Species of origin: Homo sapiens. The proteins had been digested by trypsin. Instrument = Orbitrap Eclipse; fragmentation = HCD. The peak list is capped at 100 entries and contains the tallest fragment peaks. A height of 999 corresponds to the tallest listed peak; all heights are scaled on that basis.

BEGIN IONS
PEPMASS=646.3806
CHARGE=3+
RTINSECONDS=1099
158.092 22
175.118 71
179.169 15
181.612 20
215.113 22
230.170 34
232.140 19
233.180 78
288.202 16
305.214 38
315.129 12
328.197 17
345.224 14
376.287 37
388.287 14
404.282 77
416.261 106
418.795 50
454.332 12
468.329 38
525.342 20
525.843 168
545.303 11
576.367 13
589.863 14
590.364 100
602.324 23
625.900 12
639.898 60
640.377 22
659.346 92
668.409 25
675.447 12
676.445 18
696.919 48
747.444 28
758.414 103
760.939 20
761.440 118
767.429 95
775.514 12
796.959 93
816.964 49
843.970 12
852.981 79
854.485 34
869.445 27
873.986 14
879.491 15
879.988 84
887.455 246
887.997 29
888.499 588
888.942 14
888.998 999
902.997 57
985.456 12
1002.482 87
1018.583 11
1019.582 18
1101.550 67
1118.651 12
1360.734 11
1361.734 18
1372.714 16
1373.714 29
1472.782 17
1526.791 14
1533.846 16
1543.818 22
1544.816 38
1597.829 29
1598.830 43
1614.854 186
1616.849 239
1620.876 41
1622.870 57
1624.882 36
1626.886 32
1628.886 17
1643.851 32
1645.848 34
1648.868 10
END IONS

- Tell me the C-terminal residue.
  R, arginine.

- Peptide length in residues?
  Peptide length = 13 residues.

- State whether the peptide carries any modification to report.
  Yes: a TMTpro tag on the N-terminus and a TMTpro tag on K2.

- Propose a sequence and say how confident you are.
  [TMTpro]-VK[TMTpro]VDEVGGEALGR
Reliability: confident

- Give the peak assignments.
  158.092 -> y1-NH3, 175.118 -> y1, 215.113 -> y2-NH3, 232.140 -> y2, 305.214 -> intact tag, 315.129 -> internal GGEA, 328.197 -> y3-NH3, 345.224 -> y3, 376.287 -> a1, 404.282 -> b1, 416.261 -> y4, 418.795 -> b2^2, 468.329 -> b3^2, 525.843 -> b4^2, 545.303 -> y5, 590.364 -> b5^2, 602.324 -> y6, 639.898 -> b6^2, 640.377 -> precursor-H2O^3, 659.346 -> y7, 668.409 -> b7^2, 696.919 -> b8^2, 758.414 -> y8, 761.440 -> b9^2, 767.429 -> y12^2, 796.959 -> b10^2, 869.445 -> y9-H2O, 887.455 -> y9, 985.456 -> y10-NH3, 1002.482 -> y10, 1101.550 -> y11, 1533.846 -> y12

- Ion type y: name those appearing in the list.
  y1, y2, y3, y4, y5, y6, y7, y8, y9, y10, y11 and y12.